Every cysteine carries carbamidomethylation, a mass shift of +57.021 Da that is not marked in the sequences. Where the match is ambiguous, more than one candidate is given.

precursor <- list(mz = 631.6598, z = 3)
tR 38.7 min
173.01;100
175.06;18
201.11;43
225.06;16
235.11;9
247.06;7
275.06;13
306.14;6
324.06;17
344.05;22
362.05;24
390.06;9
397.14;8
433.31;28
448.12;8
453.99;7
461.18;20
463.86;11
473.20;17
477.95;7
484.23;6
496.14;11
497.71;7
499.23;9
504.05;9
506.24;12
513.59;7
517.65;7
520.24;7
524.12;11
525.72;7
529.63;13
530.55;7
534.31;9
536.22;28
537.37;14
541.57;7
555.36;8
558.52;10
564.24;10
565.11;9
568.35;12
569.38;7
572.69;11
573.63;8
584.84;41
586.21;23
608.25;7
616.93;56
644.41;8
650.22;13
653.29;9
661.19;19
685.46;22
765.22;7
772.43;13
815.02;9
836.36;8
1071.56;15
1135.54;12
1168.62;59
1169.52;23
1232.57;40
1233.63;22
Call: SLVSHHPPSDSVLM[+15.9949]SKR
Conf.: firm
Chemical formula: C80H133N25O26S | Error: +0.1 ppm | Matched intensity: 40% | Backbone bonds with an ion: 9 of 16 | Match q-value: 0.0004 | Measured neutral mass: 1891.958 Da
Assigned peaks:
173.01;100 [a_2]
175.06;18 [y_1]
201.11;43 [b_2]
225.06;16 [unknown]
235.11;9 [unknown]
247.06;7 [unknown]
275.06;13 [unknown]
306.14;6 [unknown]
324.06;17 [unknown]
344.05;22 [unknown]
362.05;24 [unknown]
390.06;9 [y_3]
397.14;8 [unknown]
433.31;28 [unknown]
448.12;8 [unknown]
453.99;7 [unknown]
461.18;20 [unknown]
463.86;11 [unknown]
473.20;17 [unknown]
477.95;7 [unknown]
484.23;6 [unknown]
496.14;11 [unknown]
497.71;7 [unknown]
499.23;9 [unknown]
504.05;9 [unknown]
506.24;12 [b_5-18]
513.59;7 [unknown]
517.65;7 [unknown]
520.24;7 [unknown]
524.12;11 [b_5]
525.72;7 [unknown]
529.63;13 [b_10^2]
530.55;7 [unknown]
534.31;9 [unknown]
536.22;28 [unknown]
537.37;14 [unknown]
541.57;7 [unknown]
555.36;8 [unknown]
558.52;10 [unknown]
564.24;10 [unknown]
565.11;9 [unknown]
568.35;12 [y_10^2]
569.38;7 [unknown]
572.69;11 [b_11^2]
573.63;8 [unknown]
584.84;41 [unknown]
586.21;23 [unknown]
608.25;7 [unknown]
616.93;56 [y_11^2]
644.41;8 [unknown]
650.22;13 [y_5]
653.29;9 [unknown]
661.19;19 [b_6]
685.46;22 [y_12^2]
765.22;7 [unknown]
772.43;13 [unknown]
815.02;9 [unknown]
836.36;8 [y_7]
1071.56;15 [unknown]
1135.54;12 [y_10]
1168.62;59 [unknown]
1169.52;23 [unknown]
1232.57;40 [y_11]
1233.63;22 [y_11 M+1]

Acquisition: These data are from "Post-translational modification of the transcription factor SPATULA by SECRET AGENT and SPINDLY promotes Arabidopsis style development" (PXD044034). Organism of origin: Arabidopsis thaliana. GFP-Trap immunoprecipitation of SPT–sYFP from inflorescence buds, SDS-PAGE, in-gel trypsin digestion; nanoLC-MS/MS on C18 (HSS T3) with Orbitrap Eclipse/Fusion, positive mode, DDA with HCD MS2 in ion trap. Sample details: material: inflorescence. The peptides come from proteins digested with trypsin. Fragmentation mode: HCD. Fragment m/z values are accurate only to about 0.5.